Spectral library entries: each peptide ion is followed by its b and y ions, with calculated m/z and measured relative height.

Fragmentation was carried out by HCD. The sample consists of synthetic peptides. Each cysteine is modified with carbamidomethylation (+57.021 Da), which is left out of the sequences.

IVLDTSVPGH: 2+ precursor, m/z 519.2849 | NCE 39
156.077:41 <y1>
213.098:15 <y2>
213.160:23 <b2>
310.151:100 <y3>
409.219:4 <y4>
496.251:1 <y5>
597.299:2 <y6>
712.326:2 <y7>
825.410:1 <y8>

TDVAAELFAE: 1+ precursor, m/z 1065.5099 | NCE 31
217.082:10 <b2>
219.098:12 <y2>
316.150:47 <b3>
366.166:12 <y3>
387.187:46 <b4>
458.225:59 <b5>
479.250:6 <y4>
587.267:100 <b6>
700.351:56 <b7>
847.420:14 <b8>

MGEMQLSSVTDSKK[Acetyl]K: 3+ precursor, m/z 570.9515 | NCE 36
147.113:16 <y1>
159.113:9 <y2++>
189.069:43 <b2>
266.676:8 <y4++>
317.218:46 <y2>
318.112:74 <b3>
324.190:2 <y5++>
374.714:16 <y6++>
424.248:6 <y7++>
445.313:12 <y3>
449.152:8 <b4>
467.764:12 <y8++>
511.280:19 <y9++>
532.345:55 <y4>
567.822:17 <y10++>
577.211:10 <b5>
631.851:8 <y11++>
647.372:38 <y5>
690.295:3 <b6>
697.371:9 <y12++>
748.420:100 <y6>
761.893:2 <y13++>
790.403:10 <y14++>
847.488:23 <y7>
934.520:48 <y8>
1021.552:99 <y9>
1134.636:47 <y10>
1262.695:3 <y11>

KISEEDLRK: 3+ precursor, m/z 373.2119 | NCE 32
147.113:14 <y1>
208.653:63 <y3++>
242.186:6 <b2>
266.166:12 <y4++>
303.214:30 <y2>
329.218:8 <b3>
330.687:7 <y5++>
395.209:7 <y6++>
416.298:100 <y3>
438.725:43 <y7++>
458.261:6 <b4>
486.261:2 <b8++>
495.267:9 <y8++>
531.325:48 <y4>
587.304:2 <b5>
660.367:55 <y5>
702.330:5 <b6>
789.410:26 <y6>
876.442:63 <y7>

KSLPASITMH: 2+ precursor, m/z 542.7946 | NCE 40
156.077:100 <y1>
216.134:8 <b2>
287.117:20 <y2>
329.218:9 <b3>
378.689:8 <y7++>
388.165:27 <y3>
497.308:1 <b5>
501.249:5 <y4>
584.340:2 <b6>
588.281:10 <y5>
659.318:6 <y6>
697.424:1 <b7>
756.371:23 <y7>
869.455:1 <y8>
956.487:2 <y9>

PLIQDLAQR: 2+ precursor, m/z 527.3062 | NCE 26
175.119:5 <y1>
211.144:70 <b2>
303.178:4 <y2>
324.228:20 <b3>
365.696:2 <y6++>
374.215:9 <y3>
422.238:8 <y7++>
452.287:7 <b4>
478.780:3 <y8++>
487.299:15 <y4>
567.314:9 <b5>
602.326:28 <y5>
680.398:2 <b6>
730.384:69 <y6>
751.435:2 <b7>
843.468:100 <y7>
879.493:2 <b8>
956.552:25 <y8>

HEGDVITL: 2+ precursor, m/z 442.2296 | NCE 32
132.102:45 <y1>
233.150:61 <y2>
267.109:32 <b2>
324.130:4 <b3>
376.682:6 <b7++>
439.157:58 <b4>
538.226:100 <b5>
651.310:35 <b6>
752.357:3 <b7>

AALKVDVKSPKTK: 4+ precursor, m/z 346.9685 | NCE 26
143.081:24 <b2>
147.113:10 <y1>
230.150:6 <y6+++>
237.158:8 <y4++>
248.160:15 <y2>
256.166:3 <b3>
263.173:70 <y7+++>
280.674:17 <y5++>
344.721:31 <y6++>
376.255:8 <y3>
377.236:15 <y10+++>
384.261:1 <b4>
394.255:100 <y7++>
414.931:92 <y11+++>
438.610:93 <y12+++>
451.769:19 <y8++>
473.308:37 <y4>
501.303:64 <y9++>
560.340:65 <y5>
565.351:78 <y10++>
598.356:18 <b6>
621.893:7 <y11++>
688.435:11 <y6>
787.504:3 <y7>
902.531:5 <y8>
1001.599:3 <y9>

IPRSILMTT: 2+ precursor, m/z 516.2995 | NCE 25
120.066:35 <y1>
221.113:56 <y2>
340.726:2 <b6++>
352.154:8 <y3>
367.245:1 <b3>
406.247:4 <b7++>
454.277:2 <b4>
456.770:23 <b8++>
459.758:5 <y8++>
465.238:1 <y4>
567.361:13 <b5>
680.445:39 <b6>
811.486:100 <b7>
821.455:3 <y7>
912.534:36 <b8>
918.508:9 <y8>

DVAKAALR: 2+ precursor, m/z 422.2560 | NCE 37
175.119:100 <y1>
215.103:11 <b2>
279.690:4 <y5++>
288.203:8 <y2>
315.208:5 <y6++>
359.240:4 <y3>
364.742:2 <y7++>
430.277:34 <y4>
558.372:13 <y5>
629.409:25 <y6>

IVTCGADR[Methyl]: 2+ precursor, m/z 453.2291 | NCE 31
189.135:14 <y1>
213.160:21 <b2>
296.629:8 <y5++>
304.162:2 <y2>
314.207:2 <b3>
347.153:8 <y6++>
375.199:2 <y3>
432.220:28 <y4>
592.251:22 <y5>
602.297:1 <b6>
693.298:100 <y6>
792.367:14 <y7>

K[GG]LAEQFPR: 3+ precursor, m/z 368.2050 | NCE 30
175.119:86 <y1>
272.172:100 <y2>
356.229:18 <b2>
419.240:72 <y3>
427.266:43 <b3>
547.299:57 <y4>
556.309:12 <b4>
676.341:24 <y5>
747.378:19 <y6>

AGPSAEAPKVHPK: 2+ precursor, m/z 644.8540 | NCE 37
129.066:2 <b2>
147.113:12 <y1>
226.119:6 <b3>
244.166:100 <y2>
313.151:9 <b4>
381.224:32 <y3>
384.188:6 <b5>
388.742:2 <y7++>
480.293:9 <y4>
488.782:7 <y9++>
513.230:6 <b6>
532.298:7 <y10++>
580.825:29 <y11++>
584.267:8 <b7>
608.388:3 <y5>
609.336:12 <y12++>
705.441:64 <y6>
776.478:35 <y7>
905.520:33 <y8>
908.484:8 <b10>
976.557:31 <y9>
1045.542:19 <b11>
1063.589:32 <y10>
1160.642:2 <y11>